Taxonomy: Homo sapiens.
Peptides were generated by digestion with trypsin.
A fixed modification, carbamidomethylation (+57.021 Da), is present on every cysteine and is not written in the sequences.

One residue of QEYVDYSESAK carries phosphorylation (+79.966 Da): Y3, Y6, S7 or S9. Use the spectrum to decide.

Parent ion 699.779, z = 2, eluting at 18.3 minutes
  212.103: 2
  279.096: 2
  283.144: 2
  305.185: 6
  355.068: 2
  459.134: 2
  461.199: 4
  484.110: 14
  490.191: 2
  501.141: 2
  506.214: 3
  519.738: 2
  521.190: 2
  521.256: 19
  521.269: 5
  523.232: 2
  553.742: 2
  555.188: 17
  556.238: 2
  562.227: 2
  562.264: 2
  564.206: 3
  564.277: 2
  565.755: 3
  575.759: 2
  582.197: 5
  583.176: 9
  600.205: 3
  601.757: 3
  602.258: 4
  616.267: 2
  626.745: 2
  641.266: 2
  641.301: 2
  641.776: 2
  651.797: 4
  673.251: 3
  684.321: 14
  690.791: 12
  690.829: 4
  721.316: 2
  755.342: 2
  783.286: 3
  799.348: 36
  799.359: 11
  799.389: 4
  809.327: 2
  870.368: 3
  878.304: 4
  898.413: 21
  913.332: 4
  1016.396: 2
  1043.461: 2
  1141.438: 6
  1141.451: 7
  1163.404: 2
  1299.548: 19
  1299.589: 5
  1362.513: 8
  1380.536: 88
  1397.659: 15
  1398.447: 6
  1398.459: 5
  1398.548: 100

Site = Y3; peptide = QEY(ph)VDYSESAK. The site that agrees with y6 at 684.321, y7 at 799.348 and y8 at 898.413 is Y3 and not Y6. It is Y3, and not S7, that fits y5 at 521.256, y7 at 799.348 and y8 at 898.413. The site that agrees with y5 at 521.256, y7 at 799.348 and y8 at 898.413 is Y3 and not S9.

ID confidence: 99%
Fragment annotation:
  1398.548 parent
  799.348 y7
  898.413 y8
  521.256 y5
  684.321 y6
  484.110 b3-NH3
  583.176 b4-NH3
  1141.451 y9
  305.185 y3
  582.197 b4-H2O
  878.304 b6
  600.205 b4
  501.141 b3
  562.227 y9-H2O 2+
  1163.404 b9-H2O
  626.745 y10-H2O 2+